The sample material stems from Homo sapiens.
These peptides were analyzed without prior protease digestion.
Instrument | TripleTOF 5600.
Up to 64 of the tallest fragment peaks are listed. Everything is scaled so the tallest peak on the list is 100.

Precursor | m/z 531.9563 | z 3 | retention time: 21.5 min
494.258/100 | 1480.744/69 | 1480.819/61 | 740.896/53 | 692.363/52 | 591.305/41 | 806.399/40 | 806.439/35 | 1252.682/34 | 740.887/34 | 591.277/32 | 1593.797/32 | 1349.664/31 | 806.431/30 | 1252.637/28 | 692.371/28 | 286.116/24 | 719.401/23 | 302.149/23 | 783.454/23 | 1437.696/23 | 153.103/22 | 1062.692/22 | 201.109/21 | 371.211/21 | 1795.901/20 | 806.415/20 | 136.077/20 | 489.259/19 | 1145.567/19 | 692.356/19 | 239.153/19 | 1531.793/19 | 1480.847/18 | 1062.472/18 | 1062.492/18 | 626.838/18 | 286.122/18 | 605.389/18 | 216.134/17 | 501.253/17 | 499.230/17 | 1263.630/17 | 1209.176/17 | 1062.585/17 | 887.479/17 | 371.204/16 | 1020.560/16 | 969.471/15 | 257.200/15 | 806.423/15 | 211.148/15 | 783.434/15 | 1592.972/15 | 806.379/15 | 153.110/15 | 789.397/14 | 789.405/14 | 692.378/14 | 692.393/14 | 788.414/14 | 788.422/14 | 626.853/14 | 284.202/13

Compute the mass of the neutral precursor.
1592.847 Da = 3 × (m/z − 1.00728).

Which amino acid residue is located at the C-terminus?
The residue is lysine (K).

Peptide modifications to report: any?
Nope.

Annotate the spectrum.
136.08 (immonium Y), 211.15 (b2), 284.20 (int. GLL), 286.12 (int. PMG), 302.15 (int. MGL), 494.26 (y13(3+)), 591.31 (y5), 626.84 (y11(2+)), 692.36 (y12(2+)), 719.40 (y6), 740.89 (y13(2+)), 788.41 (y7-H2O), 788.42 (b7), 789.40 (y7-NH3), 806.42 (y7), 969.47 (y8), 1252.68 (y11), 1480.74 (y13)

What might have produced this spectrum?
IPMGLLYSKINNCK [0.99]